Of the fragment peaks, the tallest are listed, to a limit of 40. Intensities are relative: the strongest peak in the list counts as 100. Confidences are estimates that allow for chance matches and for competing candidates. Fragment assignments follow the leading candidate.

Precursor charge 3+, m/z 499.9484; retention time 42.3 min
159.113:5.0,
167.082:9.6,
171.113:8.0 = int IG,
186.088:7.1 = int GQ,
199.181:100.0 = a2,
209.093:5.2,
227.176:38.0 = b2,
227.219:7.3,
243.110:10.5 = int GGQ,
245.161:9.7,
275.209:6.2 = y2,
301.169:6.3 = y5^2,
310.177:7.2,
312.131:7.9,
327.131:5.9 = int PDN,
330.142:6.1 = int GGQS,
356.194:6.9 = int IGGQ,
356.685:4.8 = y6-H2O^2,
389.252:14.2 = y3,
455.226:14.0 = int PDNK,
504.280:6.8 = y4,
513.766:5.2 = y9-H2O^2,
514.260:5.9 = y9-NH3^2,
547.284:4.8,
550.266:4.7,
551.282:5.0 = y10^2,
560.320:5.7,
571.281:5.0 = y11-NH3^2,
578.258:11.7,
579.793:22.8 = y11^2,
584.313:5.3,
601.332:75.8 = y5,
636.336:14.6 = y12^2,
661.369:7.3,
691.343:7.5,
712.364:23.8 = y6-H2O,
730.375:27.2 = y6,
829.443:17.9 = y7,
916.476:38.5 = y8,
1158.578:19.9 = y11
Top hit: LLIGGQSVEPDNKK (0.99)
Modifications: none | Backbone bonds with an ion: 10 of 13

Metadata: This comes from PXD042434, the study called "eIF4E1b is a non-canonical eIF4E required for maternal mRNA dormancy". Organism: Danio rerio. Digestion was done with trypsin. The fragments were produced by HCD.